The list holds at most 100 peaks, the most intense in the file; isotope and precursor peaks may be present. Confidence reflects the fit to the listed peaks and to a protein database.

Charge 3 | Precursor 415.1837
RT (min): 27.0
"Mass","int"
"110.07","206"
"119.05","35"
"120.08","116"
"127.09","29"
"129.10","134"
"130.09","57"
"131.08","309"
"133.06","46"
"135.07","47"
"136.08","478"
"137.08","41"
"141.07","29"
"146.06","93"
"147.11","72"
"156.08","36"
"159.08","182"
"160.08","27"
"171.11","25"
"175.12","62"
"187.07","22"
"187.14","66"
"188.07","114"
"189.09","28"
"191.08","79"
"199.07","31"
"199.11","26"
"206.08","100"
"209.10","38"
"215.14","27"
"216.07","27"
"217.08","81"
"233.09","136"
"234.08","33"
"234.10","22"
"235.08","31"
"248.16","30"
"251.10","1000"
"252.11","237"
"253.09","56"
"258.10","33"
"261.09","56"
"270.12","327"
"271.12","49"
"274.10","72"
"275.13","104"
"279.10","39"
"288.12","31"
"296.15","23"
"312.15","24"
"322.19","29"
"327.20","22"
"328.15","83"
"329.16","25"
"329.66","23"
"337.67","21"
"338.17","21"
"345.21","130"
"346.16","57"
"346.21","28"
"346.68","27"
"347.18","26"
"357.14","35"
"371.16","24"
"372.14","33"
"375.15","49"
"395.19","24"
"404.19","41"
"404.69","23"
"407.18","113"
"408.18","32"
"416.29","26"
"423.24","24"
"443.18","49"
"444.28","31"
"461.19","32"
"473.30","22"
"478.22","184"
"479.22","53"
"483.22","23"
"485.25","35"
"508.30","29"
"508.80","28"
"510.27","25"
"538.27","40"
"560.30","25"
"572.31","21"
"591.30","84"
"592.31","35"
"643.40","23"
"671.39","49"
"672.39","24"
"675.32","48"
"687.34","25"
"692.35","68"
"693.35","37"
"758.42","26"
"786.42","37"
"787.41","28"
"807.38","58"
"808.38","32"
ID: DYSADTLAHHN, confident
Chemical formula: C52H74N16O20
Precursor mass error: +2.2 ppm
Intensity explained: 66%
Cleavages seen: 8 of 10
Protein: Urokinase-type plasminogen activator (PLAU, P00749)
Position in protein: 264-274
Taxon: Homo sapiens
Residues the ladder does not order: D1-Y2, S3-A4
Annotated peaks:
H immonium: 110.07
SA-CO internal: 131.08
y1: 133.06
Y immonium: 136.08
Y immonium iso1: 137.08
SA-H2O internal: 141.07
SA internal: 159.08
AD internal: 187.07
TL-CO internal: 187.14
DT-CO internal: 189.09
DT-H2O internal: 199.07
AH internal: 209.10
TL internal: 215.14
DT internal: 217.08
a2: 251.10
y2-H2O: 252.11
y2-NH3: 253.09
b2-H2O: 261.09
y2: 270.12
y2 iso1: 271.12
SAD internal: 274.10
HH internal: 275.13
b2: 279.10
ADT internal: 288.12
y5++: 296.15
LAH internal: 322.19
y6-H2O++: 337.67
AHH internal: 346.16
y6++: 346.68
SADT internal: 375.15
y7-H2O++: 395.19
y7++: 404.19
y7++ iso1: 404.69
y3: 407.18
y3 iso1: 408.18
TLAH internal: 423.24
y4-NH3: 461.19
y4: 478.22
y4 iso1: 479.22
y9++: 483.22
y5: 591.30
y5 iso1: 592.31
y6-NH3: 675.32
y6: 692.35
y6 iso1: 693.35
y7: 807.38
y7 iso1: 808.38

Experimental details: The sample analysed here came from Homo sapiens. The experiment used HCD for fragmentation.